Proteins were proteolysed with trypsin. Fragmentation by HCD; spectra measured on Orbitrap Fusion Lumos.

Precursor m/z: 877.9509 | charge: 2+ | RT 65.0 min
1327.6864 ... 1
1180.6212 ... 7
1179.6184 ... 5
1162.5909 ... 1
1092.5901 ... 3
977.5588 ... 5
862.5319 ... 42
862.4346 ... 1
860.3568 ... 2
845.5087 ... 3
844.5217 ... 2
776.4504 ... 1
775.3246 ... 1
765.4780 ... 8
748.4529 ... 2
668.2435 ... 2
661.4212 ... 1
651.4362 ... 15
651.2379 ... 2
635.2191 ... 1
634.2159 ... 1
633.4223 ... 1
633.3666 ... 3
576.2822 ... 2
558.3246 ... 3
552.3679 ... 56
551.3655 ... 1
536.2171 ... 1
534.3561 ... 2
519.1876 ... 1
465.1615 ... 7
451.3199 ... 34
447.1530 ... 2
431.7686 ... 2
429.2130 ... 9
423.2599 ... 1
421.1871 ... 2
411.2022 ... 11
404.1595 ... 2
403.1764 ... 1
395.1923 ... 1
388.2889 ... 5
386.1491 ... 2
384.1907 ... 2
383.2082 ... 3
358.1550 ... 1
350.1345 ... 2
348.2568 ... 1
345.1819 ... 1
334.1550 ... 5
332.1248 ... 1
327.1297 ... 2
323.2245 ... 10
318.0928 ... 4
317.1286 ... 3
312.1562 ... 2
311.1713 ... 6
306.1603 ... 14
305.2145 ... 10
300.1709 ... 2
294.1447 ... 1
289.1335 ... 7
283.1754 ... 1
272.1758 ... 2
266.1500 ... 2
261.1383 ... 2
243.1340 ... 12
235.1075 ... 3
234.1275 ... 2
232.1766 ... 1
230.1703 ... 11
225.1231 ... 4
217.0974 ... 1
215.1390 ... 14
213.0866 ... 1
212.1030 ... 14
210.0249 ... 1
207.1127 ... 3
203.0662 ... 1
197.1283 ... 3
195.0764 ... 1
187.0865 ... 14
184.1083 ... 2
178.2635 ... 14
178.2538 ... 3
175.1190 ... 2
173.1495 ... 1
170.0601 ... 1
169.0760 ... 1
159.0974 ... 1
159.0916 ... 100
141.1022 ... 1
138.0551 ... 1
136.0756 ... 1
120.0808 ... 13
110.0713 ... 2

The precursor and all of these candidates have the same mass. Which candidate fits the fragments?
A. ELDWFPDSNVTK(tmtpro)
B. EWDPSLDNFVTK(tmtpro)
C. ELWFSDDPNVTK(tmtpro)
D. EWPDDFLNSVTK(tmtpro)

Candidate C: ELWFSDDPNVTK(tmtpro).

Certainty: very high
Annotated peaks: 120.0808 imm F | 159.0916 imm W | 184.1083 int PN-CO | 203.0662 int SD | 207.1127 int FS-CO | 212.1030 int PN | 213.0866 int DP | 215.1390 a2 | 217.0974 int FS-H2O | 225.1231 b2-H2O | 235.1075 int FS | 243.1340 b2 | 272.1758 int LW-CO | 300.1709 int LW | 305.2145 tag ion | 306.1603 int WF-CO | 311.1713 int PNV | 318.0928 int SDD | 327.1297 int DPN | 332.1248 int FSD-H2O | 334.1550 int WF | 350.1345 int FSD | 403.1764 int WFS-H2O | 411.2022 b3-H2O | 421.1871 int WFS | 429.2130 b3 | 451.3199 y1 | 465.1615 int FSDD | 534.3561 y2-H2O | 536.2171 int WFSD | 552.3679 y2 | 576.2822 b4 | 633.4223 y3-H2O | 651.4362 y3 | 748.4529 y4-NH3 | 765.4780 y4 | 844.5217 y5-H2O | 845.5087 y5-NH3 | 862.5319 y5 | 977.5588 y6 | 1092.5901 y7 | 1162.5909 y8-NH3 | 1179.6184 y8 | 1180.6212 y8 iso1